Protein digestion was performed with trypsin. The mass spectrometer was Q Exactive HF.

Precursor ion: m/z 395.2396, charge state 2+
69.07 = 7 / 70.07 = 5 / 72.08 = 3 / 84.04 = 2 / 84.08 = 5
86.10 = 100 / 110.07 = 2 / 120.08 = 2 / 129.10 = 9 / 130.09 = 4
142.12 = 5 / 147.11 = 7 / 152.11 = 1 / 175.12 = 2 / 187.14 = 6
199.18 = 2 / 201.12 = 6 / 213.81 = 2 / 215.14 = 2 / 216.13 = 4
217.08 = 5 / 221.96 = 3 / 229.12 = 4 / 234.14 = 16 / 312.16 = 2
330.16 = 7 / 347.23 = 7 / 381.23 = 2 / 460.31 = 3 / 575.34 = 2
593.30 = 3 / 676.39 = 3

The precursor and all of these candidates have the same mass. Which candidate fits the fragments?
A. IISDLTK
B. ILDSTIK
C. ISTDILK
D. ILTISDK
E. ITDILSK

Choose E, ITDILSK.

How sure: 99%
Ions assigned: 147.11 is y1, 234.14 is y2, 347.23 is y3, 460.31 is y4, 575.34 is y5, 676.39 is y6, 215.14 is b2, 330.16 is b3, 129.10 is y1-H2O, 130.09 is y1-NH3, 216.13 is y2-H2O, 312.16 is b3-H2O, 187.14 is a2, 201.12 is int(LS), 217.08 is int(TD), 229.12 is int(DI), 84.08 is imm(K-NH3), 86.10 is imm(L/I)